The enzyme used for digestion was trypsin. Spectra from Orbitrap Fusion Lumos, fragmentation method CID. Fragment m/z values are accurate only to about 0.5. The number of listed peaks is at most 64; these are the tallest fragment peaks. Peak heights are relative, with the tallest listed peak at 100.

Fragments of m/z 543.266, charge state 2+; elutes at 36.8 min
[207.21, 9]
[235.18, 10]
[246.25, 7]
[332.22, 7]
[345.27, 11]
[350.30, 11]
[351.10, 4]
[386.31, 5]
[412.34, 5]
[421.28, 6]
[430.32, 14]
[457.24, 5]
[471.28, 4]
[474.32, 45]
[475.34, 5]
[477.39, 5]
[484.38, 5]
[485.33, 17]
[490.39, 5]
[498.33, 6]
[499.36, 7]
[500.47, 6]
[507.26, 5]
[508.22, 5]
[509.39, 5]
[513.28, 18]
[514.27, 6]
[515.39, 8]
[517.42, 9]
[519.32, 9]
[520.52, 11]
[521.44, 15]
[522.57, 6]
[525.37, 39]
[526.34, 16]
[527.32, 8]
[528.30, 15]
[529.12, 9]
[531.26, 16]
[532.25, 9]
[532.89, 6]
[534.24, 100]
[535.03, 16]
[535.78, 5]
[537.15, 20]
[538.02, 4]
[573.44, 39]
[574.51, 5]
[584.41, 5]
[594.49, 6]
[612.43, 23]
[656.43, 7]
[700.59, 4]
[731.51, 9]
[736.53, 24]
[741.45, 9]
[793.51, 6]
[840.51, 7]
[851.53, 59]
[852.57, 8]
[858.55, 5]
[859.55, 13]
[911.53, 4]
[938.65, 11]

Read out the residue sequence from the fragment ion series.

With a charge of 2+, the precursor at m/z 543.266 amounts to 1084.517 Da as a neutral molecule.

y series, C-terminal end first, starting from the mass of water plus a proton (19.018):
y2 246.25: +227.23 = a gap consistent with A + R, or K/Q + V, or L/I + N
y3 345.27: +99.02 = V
y4 474.32: +129.05 = E
y5 573.44: +99.12 = V
y6 736.53: +163.09 = Y
y7 851.53: +115.00 = D
y8 938.65: +87.12 = S
Delta mass, final y ion to intact peptide (MH+): 146.87 = F

b ions, from the N-terminus, starting at a proton (1.007):
b(n) 235.18: +234.17 = a gap of unknown composition
b(n) 350.30: +115.12 = D
b(n) 513.28: +162.98 = Y
b(n) 612.43: +99.15 = V
b(n) 741.45: +129.02 = E
b(n) 840.51: +99.06 = V
b(n) 911.53: +71.02 = A
The gap from the last b ion to the whole peptide (MH+, less water) is 155.98, which corresponds to R

The peptide comes out as FSDYVEVAR, calculated mass 1084.519 Da.

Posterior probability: 99%
Fragment annotation: a2 at 207.21, b2 at 235.18, y2 at 246.25, b3-H2O at 332.22, y3 at 345.27, b3 at 350.30, y4-NH3 at 457.24, y4 at 474.32, y4 isotope at 475.34, a4 at 485.33, b4 at 513.28, b4 isotope at 514.27, prec-H2O++ at 534.24, y5 at 573.44, y5 isotope at 574.51, a5 at 584.41, b5-H2O at 594.49, b5 at 612.43, y6 at 736.53, b6 at 741.45, b7 at 840.51, y7 at 851.53, y7 isotope at 852.57, b8 at 911.53, y8 at 938.65